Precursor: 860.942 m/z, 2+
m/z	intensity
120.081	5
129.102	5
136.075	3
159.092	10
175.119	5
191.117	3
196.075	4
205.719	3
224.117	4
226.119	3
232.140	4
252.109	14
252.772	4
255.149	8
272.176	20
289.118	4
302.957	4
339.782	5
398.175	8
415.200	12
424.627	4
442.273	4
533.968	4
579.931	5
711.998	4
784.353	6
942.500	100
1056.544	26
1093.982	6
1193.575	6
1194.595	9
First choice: WIDIHNPATNEVVGR
Confidence: good, 90%
Modified residues: none | Elemental formula: C76H117N23O23 | Monoisotopic mass: 1719.8693 Da | Measured neutral mass: 1719.869 Da | Order not fixed by the main ion series: W1-D3, I4-H5, P7-V13
Fragment annotation:
175.12: y_1 +R
232.14: y_2 +G
942.50: y_9
1056.54: y_10 +N
415.20: b_3 +WID
272.18: a_2
252.11: internal-HN
159.09: imm(W)

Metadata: The sample was taken from Mus musculus. The sample: material: heart mitochondria; extract: digitonin, BN-PAGE gel slices. The protease used was trypsin. MS/MS acquired on Q Exactive. Fragments with a clear isotope pattern were recalculated as singly charged ions.